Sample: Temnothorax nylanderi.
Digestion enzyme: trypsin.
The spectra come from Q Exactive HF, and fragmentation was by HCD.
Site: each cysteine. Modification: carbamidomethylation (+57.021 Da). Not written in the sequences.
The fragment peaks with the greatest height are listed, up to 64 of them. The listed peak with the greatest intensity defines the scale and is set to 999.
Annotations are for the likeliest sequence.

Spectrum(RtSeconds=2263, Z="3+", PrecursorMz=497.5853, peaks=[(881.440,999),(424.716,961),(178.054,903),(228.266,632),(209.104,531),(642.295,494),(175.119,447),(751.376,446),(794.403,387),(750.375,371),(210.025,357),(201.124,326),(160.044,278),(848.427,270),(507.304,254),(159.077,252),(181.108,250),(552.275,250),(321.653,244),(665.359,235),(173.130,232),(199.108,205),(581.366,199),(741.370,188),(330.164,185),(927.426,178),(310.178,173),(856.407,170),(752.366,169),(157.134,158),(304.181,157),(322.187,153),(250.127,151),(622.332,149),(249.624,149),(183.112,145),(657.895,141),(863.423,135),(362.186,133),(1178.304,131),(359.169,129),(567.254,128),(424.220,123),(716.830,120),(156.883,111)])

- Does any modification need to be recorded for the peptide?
  None to report.

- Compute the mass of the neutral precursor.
  The expression (m/z − 1.00728) × 3 evaluates to 1489.734 Da.

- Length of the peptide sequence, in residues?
  A total of 14 residues.

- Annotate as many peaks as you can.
  b(2) = 209.104, y(6) = 642.295, y(1) = 175.119, b(7) = 750.375, a(2) = 181.108, y(6)++ = 321.653, y(7) = 741.370, y(9) = 927.426, y(8) = 856.407, b(3)-H2O = 304.181, b(3) = 322.187, y(4)++ = 249.624, y(7)-H2O++ = 362.186, y(5)-H2O = 567.254

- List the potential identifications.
  HALLEADVGSHADR (near certain)